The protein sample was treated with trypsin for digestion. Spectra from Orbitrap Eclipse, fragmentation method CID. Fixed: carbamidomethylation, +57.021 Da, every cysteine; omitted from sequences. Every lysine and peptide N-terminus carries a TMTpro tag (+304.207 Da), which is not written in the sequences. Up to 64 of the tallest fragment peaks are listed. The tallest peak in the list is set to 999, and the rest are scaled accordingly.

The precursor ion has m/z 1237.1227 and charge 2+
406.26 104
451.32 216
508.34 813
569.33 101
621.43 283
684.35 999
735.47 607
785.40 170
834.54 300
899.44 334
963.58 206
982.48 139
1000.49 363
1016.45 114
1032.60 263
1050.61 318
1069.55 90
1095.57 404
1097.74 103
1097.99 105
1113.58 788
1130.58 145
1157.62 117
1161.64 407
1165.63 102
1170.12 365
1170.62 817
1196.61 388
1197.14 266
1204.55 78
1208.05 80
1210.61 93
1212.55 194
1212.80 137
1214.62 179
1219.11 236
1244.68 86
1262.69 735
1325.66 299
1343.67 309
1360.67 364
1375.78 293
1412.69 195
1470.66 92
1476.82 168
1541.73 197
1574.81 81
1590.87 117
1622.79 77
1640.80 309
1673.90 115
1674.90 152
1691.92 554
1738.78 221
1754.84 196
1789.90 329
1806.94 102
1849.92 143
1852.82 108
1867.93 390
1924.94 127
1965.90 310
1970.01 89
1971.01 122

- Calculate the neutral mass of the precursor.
  It comes to 2472.231 Da, via (m/z − 1.00728) × 2.

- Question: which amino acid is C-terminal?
  Lysine, K.

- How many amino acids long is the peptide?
  A total of 16 residues.

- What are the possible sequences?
  - TYDTNTITES(ph)EVNIGK (0.99)

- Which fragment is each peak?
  {"406.26": "b1", "451.32": "y1", "508.34": "y2", "569.33": "b2", "621.43": "y3", "684.35": "b3", "735.47": "y4", "785.40": "b4", "834.54": "y5", "899.44": "b5", "963.58": "y6", "982.48": "b6-H2O", "1000.49": "b6", "1032.60": "y7-H3PO4", "1095.57": "b7-H2O", "1113.58": "b7", "1130.58": "y7", "1161.64": "y8-H3PO4", "1196.61": "b8-H2O", "1214.62": "b8", "1262.69": "y9-H3PO4", "1325.66": "b9-H2O", "1343.67": "b9", "1360.67": "y9", "1375.78": "y10-H3PO4", "1412.69": "b10-H3PO4", "1476.82": "y11-H3PO4", "1541.73": "b11-H3PO4", "1574.81": "y11", "1590.87": "y12-H3PO4", "1640.80": "b12-H3PO4", "1691.92": "y13-H3PO4", "1738.78": "b12", "1754.84": "b13-H3PO4", "1789.90": "y13", "1806.94": "y14-H3PO4", "1852.82": "b13", "1867.93": "b14-H3PO4", "1924.94": "b15-H3PO4", "1965.90": "b14", "1970.01": "y15-H3PO4", "1971.01": "y15-H3PO4 13C"}

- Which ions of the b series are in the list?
  b1, b2, b3, b4, b5, b6, b7, b8, b9, b12, b13 and b14.